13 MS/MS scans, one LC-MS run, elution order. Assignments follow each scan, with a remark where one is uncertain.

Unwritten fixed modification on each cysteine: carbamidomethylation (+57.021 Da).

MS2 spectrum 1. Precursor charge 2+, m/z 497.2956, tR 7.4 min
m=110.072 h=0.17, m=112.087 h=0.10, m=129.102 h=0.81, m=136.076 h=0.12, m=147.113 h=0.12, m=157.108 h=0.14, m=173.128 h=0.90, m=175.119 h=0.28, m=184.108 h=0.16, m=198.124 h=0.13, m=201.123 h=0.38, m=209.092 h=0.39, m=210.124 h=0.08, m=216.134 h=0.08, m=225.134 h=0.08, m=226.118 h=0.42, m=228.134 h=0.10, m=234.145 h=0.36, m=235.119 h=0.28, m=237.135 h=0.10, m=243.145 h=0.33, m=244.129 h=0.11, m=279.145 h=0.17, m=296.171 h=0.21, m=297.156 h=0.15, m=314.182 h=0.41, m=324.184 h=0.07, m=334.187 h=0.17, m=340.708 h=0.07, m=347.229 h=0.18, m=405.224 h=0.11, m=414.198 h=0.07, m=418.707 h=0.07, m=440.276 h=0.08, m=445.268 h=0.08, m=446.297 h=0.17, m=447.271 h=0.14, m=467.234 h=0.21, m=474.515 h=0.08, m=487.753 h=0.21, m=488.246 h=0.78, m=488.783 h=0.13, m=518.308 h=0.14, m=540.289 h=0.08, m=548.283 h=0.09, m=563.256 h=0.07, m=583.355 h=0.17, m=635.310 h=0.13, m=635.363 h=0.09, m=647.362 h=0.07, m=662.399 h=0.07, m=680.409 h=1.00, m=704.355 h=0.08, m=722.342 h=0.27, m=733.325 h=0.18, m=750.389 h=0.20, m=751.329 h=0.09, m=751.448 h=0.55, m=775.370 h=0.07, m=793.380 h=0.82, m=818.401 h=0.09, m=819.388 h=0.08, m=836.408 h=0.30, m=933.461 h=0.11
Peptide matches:
#1 NKAPHVISK - 99%
Explained intensity: 44%
Measured neutral mass: 992.577 Da
Peak labels:
y_1	147.11
y_2	234.15
y_3	347.23
y_4	446.30
y_5	583.36
y_6	680.41
y_6++	340.71
y_7	751.45
y_8++	440.28
b_2	243.15
b_3	314.18
b_6	647.36
b_6++	324.18
y_1-H2O	129.10
y_2-H2O	216.13
y_6-H2O	662.40
b_2-H2O	225.13
b_2-NH3	226.12
b_3-H2O	296.17
b_3-NH3	297.16
precursor-NH3++	488.78
internal PHV	334.19
internal APHV	405.22
internal PHVI	447.27
imm. H	110.07

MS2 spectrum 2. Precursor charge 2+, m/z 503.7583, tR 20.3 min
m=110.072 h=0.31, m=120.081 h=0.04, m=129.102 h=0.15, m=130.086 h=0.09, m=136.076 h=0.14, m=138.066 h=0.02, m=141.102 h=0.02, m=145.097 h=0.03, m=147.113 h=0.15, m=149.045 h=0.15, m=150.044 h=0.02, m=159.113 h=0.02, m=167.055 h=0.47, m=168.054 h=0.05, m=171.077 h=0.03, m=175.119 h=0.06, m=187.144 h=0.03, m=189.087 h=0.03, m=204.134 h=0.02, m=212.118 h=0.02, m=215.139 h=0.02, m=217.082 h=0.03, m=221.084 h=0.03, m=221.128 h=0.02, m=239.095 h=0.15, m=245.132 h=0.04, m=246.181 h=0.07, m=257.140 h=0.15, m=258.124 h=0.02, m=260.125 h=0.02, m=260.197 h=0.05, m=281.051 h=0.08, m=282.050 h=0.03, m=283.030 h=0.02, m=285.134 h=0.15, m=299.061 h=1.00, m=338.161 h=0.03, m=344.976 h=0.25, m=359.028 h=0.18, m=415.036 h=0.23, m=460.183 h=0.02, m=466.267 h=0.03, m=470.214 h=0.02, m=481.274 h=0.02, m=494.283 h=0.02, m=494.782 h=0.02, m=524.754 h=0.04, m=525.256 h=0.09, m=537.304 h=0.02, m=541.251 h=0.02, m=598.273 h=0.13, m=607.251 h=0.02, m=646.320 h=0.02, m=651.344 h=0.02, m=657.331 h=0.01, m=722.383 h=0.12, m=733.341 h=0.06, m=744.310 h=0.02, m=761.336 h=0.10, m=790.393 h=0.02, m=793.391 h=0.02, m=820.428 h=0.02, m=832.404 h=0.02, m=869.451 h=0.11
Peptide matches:
#1 HFANAGYVK - 99%
Explained intensity: 36%
Measured neutral mass: 1005.502 Da
Peak labels:
y_1	147.11
y_2	246.18
y_4	466.27
y_5	537.30
y_6	651.34
y_7	722.38
y_8	869.45
b_2	285.13
b_4	470.21
b_5	541.25
b_6	598.27
b_7	761.34
y_1-H2O	129.10
y_1-NH3	130.09
b_3-H2O	338.16
b_7-NH3	744.31
a_2	257.14
a_7	733.34
imm. H	110.07
imm. F	120.08
imm. Y	136.08

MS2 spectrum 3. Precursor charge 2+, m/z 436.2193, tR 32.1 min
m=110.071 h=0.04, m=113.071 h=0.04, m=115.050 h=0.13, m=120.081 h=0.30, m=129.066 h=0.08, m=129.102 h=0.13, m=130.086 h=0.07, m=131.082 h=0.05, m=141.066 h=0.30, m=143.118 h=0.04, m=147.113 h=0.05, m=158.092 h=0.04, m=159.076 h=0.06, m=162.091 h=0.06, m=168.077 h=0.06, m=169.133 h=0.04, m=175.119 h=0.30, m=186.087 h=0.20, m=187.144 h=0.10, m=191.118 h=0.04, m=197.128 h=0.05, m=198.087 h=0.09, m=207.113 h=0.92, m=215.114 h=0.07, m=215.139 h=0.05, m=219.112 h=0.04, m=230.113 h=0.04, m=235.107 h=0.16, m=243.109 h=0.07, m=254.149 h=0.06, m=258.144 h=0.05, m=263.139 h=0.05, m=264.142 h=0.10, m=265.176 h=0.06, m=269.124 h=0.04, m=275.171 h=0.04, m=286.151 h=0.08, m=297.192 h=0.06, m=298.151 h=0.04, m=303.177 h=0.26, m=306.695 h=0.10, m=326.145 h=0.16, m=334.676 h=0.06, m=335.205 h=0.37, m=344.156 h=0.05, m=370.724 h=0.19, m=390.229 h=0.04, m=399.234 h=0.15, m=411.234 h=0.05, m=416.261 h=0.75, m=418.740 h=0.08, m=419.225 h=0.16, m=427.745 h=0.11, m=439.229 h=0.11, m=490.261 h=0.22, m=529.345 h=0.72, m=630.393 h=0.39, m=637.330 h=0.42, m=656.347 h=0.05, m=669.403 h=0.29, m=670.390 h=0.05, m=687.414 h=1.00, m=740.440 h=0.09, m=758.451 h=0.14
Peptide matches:
#1 SFFAGSQK - 99%
Explained intensity: 25%
Measured neutral mass: 870.424 Da
Peak labels:
y_1	147.11
y_2	275.17
y_4	419.23
y_5	490.26
y_6	637.33
b_2	235.11
y_1-H2O	129.10
y_1-NH3	130.09
y_2-NH3	258.14
a_2	207.11
internal AGSQ	344.16
imm. F	120.08

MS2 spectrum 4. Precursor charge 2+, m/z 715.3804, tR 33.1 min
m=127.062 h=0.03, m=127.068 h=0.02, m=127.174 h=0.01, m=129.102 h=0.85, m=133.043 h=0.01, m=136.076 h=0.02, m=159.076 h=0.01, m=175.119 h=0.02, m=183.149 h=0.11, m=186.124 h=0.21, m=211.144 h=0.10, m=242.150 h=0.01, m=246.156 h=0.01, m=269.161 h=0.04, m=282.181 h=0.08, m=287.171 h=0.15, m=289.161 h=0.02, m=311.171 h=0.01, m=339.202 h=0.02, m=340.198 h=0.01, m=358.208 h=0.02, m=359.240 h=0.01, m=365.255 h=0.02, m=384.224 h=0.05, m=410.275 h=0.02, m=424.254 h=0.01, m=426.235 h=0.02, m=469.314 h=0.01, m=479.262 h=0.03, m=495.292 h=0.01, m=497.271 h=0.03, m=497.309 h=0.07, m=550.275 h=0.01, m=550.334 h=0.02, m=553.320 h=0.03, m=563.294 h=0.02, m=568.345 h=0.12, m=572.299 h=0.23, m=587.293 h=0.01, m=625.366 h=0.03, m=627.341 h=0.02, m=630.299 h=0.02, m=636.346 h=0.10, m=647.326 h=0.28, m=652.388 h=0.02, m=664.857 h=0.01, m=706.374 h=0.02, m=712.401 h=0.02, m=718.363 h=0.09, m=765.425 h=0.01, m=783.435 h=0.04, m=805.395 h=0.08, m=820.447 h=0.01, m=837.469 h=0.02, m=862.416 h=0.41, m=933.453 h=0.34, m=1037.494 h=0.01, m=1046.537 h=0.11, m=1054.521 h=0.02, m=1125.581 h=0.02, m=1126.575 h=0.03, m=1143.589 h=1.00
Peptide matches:
#1 TGKPLAGSAPGGFGGR - 99%
Explained intensity: 77%
Measured neutral mass: 1428.746 Da
Peak labels:
y_1	175.12
y_3	289.16
y_6	550.28
y_7	647.33
y_8	718.36
y_9	805.40
y_10	862.42
y_11	933.45
y_12	1046.54
y_13	1143.59
y_13++	572.30
y_14++	636.35
y_15++	664.86
b_2	159.08
b_3	287.17
b_4	384.22
b_5	497.31
b_6	568.35
b_7	625.37
b_8	712.40
b_9	783.44
y_7-NH3	630.30
y_13-H2O	1125.58
y_13-H2O++	563.29
y_14-H2O++	627.34
b_3-H2O	269.16
b_6-H2O	550.33
b_9-H2O	765.43
a_5	469.31
precursor-H2O++	706.37
internal PL-CO	183.15
internal GK	186.12
internal PL	211.14
internal LAG	242.15
internal PLA	282.18
internal PLAG	339.20
internal KPLA	410.28
internal PLAGS	426.24
internal PLAGSA	497.27
y_13-H2O iso1	1126.58

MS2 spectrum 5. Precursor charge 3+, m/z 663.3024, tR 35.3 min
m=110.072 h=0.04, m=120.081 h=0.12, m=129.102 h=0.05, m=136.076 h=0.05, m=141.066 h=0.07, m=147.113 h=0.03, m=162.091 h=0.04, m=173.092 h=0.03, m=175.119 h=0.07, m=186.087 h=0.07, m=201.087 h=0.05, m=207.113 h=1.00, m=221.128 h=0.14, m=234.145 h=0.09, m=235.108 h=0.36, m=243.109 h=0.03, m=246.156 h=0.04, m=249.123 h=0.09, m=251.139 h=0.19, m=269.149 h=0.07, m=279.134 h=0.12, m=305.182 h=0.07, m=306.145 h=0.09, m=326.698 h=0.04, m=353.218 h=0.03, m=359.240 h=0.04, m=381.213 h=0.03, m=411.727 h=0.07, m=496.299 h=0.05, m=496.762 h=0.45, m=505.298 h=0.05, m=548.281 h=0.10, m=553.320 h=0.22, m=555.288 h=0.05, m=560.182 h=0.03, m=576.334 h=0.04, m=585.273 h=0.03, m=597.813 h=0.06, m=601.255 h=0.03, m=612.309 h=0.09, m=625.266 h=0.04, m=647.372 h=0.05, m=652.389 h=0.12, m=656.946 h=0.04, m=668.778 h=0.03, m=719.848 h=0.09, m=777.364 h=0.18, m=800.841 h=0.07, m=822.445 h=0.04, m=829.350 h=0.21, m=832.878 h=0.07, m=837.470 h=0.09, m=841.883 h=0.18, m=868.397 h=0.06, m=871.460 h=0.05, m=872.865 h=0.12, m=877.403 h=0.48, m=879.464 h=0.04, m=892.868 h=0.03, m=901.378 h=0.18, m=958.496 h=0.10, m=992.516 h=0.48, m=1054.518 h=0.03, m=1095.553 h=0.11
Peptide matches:
#1 SFAEDDEVHSSHAASLASK - 99%
Explained intensity: 50%
Measured neutral mass: 1986.885 Da
Peak labels:
y_1	147.11
y_2	234.15
y_3	305.18
y_5	505.30
y_6	576.33
y_7	647.37
y_9	871.46
y_10	958.50
y_11	1095.55
y_11++	548.28
y_12++	597.81
y_14++	719.85
y_15++	777.36
y_16++	841.88
y_17++	877.40
y_17+++	585.27
b_2	235.11
b_3	306.15
y_1-H2O	129.10
y_16-H2O++	832.88
y_17-H2O++	868.40
a_2	207.11
internal AE-CO	173.09
internal AE	201.09
imm. H	110.07
imm. F	120.08

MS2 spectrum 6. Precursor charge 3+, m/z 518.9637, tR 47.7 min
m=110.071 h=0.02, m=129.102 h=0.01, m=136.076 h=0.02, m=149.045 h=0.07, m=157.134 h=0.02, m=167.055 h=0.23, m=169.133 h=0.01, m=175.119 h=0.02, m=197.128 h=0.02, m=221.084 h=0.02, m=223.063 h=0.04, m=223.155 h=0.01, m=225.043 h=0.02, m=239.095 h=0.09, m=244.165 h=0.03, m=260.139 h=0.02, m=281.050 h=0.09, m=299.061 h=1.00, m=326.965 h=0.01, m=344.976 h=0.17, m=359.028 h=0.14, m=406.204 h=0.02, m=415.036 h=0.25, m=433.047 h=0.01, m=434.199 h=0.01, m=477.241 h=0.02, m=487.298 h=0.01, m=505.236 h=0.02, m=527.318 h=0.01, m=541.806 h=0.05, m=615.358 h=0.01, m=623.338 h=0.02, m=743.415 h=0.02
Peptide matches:
#1 LPVYPK(gg)GAQQIAR - 90%
Explained intensity: 6%
Measured neutral mass: 1553.869 Da
Peak labels:
y_1	175.12
y_4	487.30
y_5	615.36
y_7	743.42
y_9++	541.81
y_10++	623.34
imm. Y	136.08

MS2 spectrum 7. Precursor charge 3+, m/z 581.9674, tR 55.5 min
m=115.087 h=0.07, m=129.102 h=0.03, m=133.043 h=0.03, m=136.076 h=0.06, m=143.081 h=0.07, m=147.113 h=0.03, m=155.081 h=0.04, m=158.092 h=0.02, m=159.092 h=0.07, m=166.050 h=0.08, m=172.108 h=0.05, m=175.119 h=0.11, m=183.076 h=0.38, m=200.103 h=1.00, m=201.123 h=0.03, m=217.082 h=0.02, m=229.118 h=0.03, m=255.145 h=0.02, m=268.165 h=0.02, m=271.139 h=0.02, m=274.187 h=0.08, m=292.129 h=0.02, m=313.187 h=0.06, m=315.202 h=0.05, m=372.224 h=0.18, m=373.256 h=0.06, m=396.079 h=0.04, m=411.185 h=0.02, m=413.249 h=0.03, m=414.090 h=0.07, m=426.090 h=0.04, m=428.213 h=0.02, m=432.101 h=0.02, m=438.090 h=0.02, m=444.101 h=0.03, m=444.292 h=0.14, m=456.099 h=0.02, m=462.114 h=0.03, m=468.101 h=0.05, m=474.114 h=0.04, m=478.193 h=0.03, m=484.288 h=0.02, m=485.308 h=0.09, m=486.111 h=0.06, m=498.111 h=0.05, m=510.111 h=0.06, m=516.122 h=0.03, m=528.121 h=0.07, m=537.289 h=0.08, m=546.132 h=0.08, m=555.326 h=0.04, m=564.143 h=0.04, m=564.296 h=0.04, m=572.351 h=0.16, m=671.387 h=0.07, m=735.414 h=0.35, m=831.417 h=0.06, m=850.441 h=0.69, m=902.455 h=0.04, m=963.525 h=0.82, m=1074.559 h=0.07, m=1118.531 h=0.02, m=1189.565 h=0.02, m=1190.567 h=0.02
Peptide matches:
#1 AAAK(gg)VASEACWLGPAK - 90%
Explained intensity: 15%
Measured neutral mass: 1742.880 Da
Peak labels:
y_1	147.11
y_3	315.20
y_4	372.22
y_5	485.31
y_6	671.39
y_7	831.42
y_8	902.46
y_10	1118.53
y_11	1189.57
b_2	143.08
b_5	555.33
y_1-H2O	129.10
y_2-NH3	201.12
a_2	115.09
imm. C(cam)	133.04
imm. W	159.09
y_11 iso1	1190.57
Looks chimeric with: AQIDYQAVVR (2+), giving y_1 175.12, b_2 200.10, y_2 274.19, b_3 313.19, y_3 373.26, b_4 428.21, y_4 444.29, y_5 572.35, y_6 735.41, y_7 850.44, y_8 963.53

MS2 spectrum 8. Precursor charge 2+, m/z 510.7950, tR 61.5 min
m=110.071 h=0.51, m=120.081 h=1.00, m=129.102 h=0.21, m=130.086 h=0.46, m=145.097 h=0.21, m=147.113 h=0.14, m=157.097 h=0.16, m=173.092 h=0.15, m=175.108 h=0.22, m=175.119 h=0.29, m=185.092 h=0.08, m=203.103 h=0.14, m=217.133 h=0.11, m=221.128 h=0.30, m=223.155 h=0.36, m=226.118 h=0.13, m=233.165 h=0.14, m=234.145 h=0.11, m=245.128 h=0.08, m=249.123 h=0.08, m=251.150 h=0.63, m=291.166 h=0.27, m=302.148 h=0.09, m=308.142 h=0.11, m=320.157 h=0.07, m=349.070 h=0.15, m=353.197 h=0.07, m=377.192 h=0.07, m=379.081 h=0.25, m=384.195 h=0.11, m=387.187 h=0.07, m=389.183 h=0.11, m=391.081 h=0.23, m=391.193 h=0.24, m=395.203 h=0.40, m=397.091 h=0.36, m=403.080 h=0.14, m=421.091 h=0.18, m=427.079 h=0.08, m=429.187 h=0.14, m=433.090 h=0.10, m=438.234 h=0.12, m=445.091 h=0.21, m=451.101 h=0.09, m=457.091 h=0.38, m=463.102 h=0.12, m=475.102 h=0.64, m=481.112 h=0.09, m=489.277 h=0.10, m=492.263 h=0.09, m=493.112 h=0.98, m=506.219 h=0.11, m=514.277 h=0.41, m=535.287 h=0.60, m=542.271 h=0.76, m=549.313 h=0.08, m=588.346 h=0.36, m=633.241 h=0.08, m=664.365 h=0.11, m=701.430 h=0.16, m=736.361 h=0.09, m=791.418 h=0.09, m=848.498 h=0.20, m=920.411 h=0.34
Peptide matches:
#1 TAFIVNVTR - 99%
Explained intensity: 18%
Measured neutral mass: 1019.575 Da
Peak labels:
y_1	175.12
y_4	489.28
y_5	588.35
y_6	701.43
y_7	848.50
b_2	173.09
b_3	320.16
b_3-H2O	302.15
a_2	145.10
imm. F	120.08

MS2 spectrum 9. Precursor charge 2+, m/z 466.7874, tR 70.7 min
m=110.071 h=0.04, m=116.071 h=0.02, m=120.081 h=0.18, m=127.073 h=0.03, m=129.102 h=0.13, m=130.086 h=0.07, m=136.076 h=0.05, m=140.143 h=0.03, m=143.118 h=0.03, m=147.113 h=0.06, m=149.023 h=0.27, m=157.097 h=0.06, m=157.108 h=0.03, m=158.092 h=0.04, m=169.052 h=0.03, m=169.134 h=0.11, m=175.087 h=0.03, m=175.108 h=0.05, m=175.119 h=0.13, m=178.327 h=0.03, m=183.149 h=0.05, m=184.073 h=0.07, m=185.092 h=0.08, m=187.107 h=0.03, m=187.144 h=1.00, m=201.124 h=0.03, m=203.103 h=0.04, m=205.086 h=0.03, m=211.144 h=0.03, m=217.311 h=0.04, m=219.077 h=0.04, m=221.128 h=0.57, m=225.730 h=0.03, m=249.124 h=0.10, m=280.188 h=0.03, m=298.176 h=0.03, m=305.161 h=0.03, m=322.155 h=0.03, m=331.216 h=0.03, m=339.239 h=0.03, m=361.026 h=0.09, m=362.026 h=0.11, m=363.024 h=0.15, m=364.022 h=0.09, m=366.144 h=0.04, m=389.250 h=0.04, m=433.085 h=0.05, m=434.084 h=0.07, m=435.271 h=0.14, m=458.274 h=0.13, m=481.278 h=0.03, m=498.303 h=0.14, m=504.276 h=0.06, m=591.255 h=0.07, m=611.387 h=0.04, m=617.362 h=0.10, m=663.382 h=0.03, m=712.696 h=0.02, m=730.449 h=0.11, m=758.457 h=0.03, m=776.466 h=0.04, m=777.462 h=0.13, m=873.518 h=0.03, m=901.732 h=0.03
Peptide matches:
#1 RILDIFR - 55%
#2 RLIDLFR - 30%
#3 RLIDIFR - 10%
The I/L forms fit the peaks equally well.
Measured neutral mass: 931.560 Da
Peak labels for the first candidate:
y_1	175.12
y_3	435.27
y_5	663.38
y_6	776.47
b_4	498.30
b_5	611.39
b_6	758.46
y_1-H2O	157.11
y_1-NH3	158.09
y_2-NH3	305.16
b_4-NH3	481.28
precursor-NH3++	458.27
imm. F	120.08

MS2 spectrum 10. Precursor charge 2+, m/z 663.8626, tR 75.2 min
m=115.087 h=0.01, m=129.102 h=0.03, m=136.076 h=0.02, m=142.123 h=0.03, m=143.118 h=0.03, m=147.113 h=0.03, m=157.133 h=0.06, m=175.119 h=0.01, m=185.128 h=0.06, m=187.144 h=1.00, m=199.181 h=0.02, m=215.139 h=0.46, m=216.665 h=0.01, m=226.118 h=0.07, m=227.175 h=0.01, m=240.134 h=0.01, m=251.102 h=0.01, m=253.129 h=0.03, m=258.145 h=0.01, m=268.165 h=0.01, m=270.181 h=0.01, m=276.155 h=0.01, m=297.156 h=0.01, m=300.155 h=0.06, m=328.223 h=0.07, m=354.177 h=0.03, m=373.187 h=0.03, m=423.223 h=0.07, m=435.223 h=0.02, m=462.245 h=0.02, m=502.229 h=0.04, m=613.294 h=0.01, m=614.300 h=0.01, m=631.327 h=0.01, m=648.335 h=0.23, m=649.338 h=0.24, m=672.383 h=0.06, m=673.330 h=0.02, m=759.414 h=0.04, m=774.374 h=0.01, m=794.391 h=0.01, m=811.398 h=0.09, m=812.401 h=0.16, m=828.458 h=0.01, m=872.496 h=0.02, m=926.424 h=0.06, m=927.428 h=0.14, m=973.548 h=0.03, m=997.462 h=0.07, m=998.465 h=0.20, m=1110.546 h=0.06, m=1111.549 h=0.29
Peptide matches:
#1 (pyro)-QK(gg)TLSPITWR - 90%
Explained intensity: 5%
Measured neutral mass: 1325.711 Da
Peak labels:
y_1	175.12
y_3	462.25
y_5	672.38
y_6	759.41
y_7	872.50
y_8	973.55
b_2	354.18
Looks chimeric with: TILADYPQFEK (2+), giving y_1 147.11, b_2 215.14, y_2 276.16, b_3 328.22, y_3 423.22, y_5 648.34, y_6 811.40, y_7 926.42, y_8 997.46, y_9 1110.55

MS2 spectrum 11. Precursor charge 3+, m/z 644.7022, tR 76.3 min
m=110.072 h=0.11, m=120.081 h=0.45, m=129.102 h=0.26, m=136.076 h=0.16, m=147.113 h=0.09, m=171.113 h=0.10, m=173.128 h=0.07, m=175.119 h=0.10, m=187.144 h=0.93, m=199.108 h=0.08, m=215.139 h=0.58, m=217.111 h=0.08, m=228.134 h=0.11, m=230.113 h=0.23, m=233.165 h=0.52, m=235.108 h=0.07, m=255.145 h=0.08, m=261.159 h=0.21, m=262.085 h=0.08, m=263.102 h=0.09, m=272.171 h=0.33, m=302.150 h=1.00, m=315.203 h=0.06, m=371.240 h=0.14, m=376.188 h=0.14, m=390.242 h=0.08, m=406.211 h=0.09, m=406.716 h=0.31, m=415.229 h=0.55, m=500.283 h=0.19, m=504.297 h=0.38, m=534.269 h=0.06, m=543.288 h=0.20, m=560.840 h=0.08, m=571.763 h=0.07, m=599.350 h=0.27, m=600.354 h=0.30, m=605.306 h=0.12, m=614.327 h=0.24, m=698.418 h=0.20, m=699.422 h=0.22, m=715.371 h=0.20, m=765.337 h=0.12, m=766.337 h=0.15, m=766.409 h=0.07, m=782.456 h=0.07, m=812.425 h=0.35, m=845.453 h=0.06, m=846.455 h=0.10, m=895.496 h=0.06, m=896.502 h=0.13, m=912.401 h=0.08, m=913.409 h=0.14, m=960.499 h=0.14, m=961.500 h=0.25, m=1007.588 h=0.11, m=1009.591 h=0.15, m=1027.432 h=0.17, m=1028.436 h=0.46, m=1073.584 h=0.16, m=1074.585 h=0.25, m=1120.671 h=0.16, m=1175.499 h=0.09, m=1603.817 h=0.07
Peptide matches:
#1 KLSLLHSIDLPTAGAPGGGK - 90%
Explained intensity: 26%
Measured neutral mass: 1931.085 Da
Peak labels:
y_1	147.11
y_5	415.23
y_7	543.29
y_8	614.33
y_9	715.37
y_10	812.43
y_10++	406.72
b_7++	390.24
b_9	1007.59
b_9++	504.30
b_10	1120.67
b_10++	560.84
y_1-H2O	129.10
internal TAG	230.11
imm. H	110.07
Looks chimeric with: LFDFCAQCVK (2+), giving b_2 261.16, b_3 376.19, y_3 406.21, y_4 534.27, y_5 605.31, y_6 765.34, y_7 912.40, y_8 1027.43

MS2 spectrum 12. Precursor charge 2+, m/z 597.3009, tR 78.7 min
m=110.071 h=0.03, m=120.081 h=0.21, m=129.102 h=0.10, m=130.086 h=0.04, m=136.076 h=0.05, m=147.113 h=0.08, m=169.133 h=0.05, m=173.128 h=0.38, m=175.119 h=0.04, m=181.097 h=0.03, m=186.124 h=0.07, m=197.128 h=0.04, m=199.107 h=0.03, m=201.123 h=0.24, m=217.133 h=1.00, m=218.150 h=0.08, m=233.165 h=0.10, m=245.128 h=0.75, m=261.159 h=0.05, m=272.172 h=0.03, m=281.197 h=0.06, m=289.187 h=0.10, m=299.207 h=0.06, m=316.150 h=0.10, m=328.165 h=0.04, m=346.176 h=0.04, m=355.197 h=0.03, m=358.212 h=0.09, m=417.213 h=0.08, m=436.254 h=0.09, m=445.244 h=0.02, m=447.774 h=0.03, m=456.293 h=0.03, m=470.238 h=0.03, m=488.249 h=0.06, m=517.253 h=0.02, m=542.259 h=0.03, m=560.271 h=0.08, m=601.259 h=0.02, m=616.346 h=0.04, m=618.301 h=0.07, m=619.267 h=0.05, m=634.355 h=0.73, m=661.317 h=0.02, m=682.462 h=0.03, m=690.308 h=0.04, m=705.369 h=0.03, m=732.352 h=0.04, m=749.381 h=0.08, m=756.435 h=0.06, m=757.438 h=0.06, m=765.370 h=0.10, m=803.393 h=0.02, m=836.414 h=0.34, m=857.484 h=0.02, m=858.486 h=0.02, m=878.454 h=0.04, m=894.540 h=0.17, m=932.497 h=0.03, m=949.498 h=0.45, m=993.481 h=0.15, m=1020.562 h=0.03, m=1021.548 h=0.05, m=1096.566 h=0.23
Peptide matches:
#1 TVDLFTMNPR - 99%
Explained intensity: 19%
Measured neutral mass: 1192.587 Da
Peak labels:
y_1	175.12
y_2	272.17
y_4	517.25
y_5	618.30
y_6	765.37
y_7	878.45
y_8	993.48
b_2	201.12
b_3	316.15
a_2	173.13
imm. F	120.08
Looks chimeric with: GKLPDILPLAR (2+), giving b_2 186.12, b_3 299.21, y_4 456.29, y_6 682.46, y_8 894.54

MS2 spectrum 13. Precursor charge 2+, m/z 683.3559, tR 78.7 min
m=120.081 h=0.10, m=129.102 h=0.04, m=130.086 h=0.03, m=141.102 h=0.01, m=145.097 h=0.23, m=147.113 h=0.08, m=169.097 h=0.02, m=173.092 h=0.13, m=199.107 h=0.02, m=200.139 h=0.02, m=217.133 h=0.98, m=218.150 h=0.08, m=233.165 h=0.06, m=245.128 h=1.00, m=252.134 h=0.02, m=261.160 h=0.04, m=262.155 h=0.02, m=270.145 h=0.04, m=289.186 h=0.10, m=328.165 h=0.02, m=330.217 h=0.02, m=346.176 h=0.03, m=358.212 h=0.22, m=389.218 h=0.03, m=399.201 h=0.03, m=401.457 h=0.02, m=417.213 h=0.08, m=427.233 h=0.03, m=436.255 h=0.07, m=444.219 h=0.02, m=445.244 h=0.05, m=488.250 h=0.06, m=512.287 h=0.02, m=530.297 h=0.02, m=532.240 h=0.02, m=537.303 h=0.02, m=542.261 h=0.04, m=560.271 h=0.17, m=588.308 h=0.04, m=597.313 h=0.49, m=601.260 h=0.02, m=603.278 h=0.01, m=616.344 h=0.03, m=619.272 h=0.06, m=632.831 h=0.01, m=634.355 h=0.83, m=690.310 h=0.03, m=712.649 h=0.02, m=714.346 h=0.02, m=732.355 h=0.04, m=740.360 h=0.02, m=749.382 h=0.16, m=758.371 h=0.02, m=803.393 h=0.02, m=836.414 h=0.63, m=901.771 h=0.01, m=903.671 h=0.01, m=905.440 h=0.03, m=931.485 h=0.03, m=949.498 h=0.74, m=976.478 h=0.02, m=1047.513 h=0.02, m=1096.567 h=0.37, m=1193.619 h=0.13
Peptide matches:
#1 TAPFLSDPTFAAK - 99%
Explained intensity: 94%
Measured neutral mass: 1364.697 Da
Peak labels:
y_1	147.11
y_2	218.15
y_3	289.19
y_4	436.26
y_5	537.30
y_6	634.36
y_7	749.38
y_8	836.41
y_9	949.50
y_10	1096.57
y_11	1193.62
y_11++	597.31
y_12++	632.83
b_2	173.09
b_3	270.15
b_4	417.21
b_5	530.30
b_7	732.36
y_1-H2O	129.10
y_1-NH3	130.09
y_2-H2O	200.14
y_6-H2O	616.34
y_9-H2O	931.49
y_11-H2O++	588.31
b_3-H2O	252.13
b_4-H2O	399.20
b_5-H2O	512.29
b_7-H2O	714.35
a_2	145.10
a_4	389.22
internal AP-CO	141.10
internal AP	169.10
internal PT	199.11
internal PF-CO	217.13
internal FL-CO	233.17
internal PF	245.13
internal FL	261.16
internal PTF-H2O	328.17
internal PTF	346.18
internal PFL	358.21
internal PFLS	445.24
internal PTFAA	488.25
internal PFLSD	560.27
imm. F	120.08

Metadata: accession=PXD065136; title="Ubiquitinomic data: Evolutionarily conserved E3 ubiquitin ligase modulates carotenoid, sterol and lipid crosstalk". The biological source of the sample is Phaffia rhodozyma. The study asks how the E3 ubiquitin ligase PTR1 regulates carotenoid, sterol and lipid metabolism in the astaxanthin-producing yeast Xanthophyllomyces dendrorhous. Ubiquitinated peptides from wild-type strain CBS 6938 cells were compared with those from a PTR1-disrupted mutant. Proteins were extracted from 12 h cultures in urea buffer, alkylated with iodoacetamide, digested with trypsin and desalted on C18. K-ε-GG peptides were enriched by antibody. Analysis used nanoLC C18 on a Q Exactive HF-X in positive mode, DDA top20 with HCD. Recorded for this sample: strain: CBS 6938; material: cells; time: 12 h culture; extract: K-ε-GG ubiquitin remnant peptide enrichment. Proteolytic enzyme: trypsin. The mass spectrometer used was Q Exactive HF-X, with HCD as the fragmentation method.